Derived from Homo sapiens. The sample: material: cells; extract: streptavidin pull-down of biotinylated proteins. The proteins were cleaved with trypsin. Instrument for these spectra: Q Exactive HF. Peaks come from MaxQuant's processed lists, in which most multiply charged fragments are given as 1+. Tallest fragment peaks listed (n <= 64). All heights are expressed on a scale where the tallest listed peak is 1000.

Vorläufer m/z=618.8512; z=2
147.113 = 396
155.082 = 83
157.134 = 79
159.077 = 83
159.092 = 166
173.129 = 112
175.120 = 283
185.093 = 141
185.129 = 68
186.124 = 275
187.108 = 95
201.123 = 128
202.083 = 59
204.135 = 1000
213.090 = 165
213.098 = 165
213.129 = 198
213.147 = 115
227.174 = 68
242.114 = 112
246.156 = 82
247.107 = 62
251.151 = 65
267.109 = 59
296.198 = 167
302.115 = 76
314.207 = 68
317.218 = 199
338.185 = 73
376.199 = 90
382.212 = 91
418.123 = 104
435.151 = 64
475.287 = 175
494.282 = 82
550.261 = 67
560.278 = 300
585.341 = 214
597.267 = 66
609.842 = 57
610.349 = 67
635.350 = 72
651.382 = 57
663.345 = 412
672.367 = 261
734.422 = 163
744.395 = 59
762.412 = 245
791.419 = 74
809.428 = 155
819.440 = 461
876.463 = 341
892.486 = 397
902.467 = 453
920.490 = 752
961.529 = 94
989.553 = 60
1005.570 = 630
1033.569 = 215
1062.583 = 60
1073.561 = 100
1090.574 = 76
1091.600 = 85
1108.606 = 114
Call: RYETLVGTIGK (prob. 99%)
Mods: none | Molecular formula: C55H93N15O17 | Calculated mass: 1235.6874 Da | Precursor mass error: +0.4 ppm | Intensity explained: 59% | Bond coverage: 7 of 10 | Protein: M-phase phosphoprotein 6 (MPHOSPH6, Q99547) | Protein positions: 117-127 | Taxon: Homo sapiens | Neutral mass: 1235.688 Da | Order not shown by the fragments: R1-T4
Explained peaks:
147.113 = 396 (y(1))
155.082 = 83 (?)
157.134 = 79 (?)
159.077 = 83 (GT internal)
159.092 = 166 (?)
173.129 = 112 (?)
175.120 = 283 (?)
185.093 = 141 (?)
185.129 = 68 (?)
186.124 = 275 (y(2)-H2O)
187.108 = 95 (y(2)-NH3)
201.123 = 128 (?)
202.083 = 59 (?)
204.135 = 1000 (y(2))
213.090 = 165 (?)
213.098 = 165 (?)
213.129 = 198 (?)
213.147 = 115 (?)
227.174 = 68 (?)
242.114 = 112 (?)
246.156 = 82 (?)
247.107 = 62 (?)
251.151 = 65 (?)
267.109 = 59 (?)
296.198 = 167 (TLV-H2O internal)
302.115 = 76 (?)
314.207 = 68 (TLV internal)
317.218 = 199 (y(3))
338.185 = 73 (?)
376.199 = 90 (?)
382.212 = 91 (?)
418.123 = 104 (?)
435.151 = 64 (?)
475.287 = 175 (y(5))
494.282 = 82 (?)
550.261 = 67 (b(4))
560.278 = 300 (?)
585.341 = 214 (?)
597.267 = 66 (?)
609.842 = 57 (precursor-H2O++)
610.349 = 67 (precursor-H2O++ 13C)
635.350 = 72 (a(5))
651.382 = 57 (?)
663.345 = 412 (b(5))
672.367 = 261 (?)
734.422 = 163 (a(6))
744.395 = 59 (b(6)-H2O)
762.412 = 245 (b(6))
791.419 = 74 (?)
809.428 = 155 (?)
819.440 = 461 (b(7))
876.463 = 341 (?)
892.486 = 397 (a(8))
902.467 = 453 (b(8)-H2O)
920.490 = 752 (b(8))
961.529 = 94 (?)
989.553 = 60 (?)
1005.570 = 630 (a(9))
1033.569 = 215 (b(9))
1062.583 = 60 (y(10)-H2O)
1073.561 = 100 (b(10)-NH3)
1090.574 = 76 (b(10))
1091.600 = 85 (?)
1108.606 = 114 (?)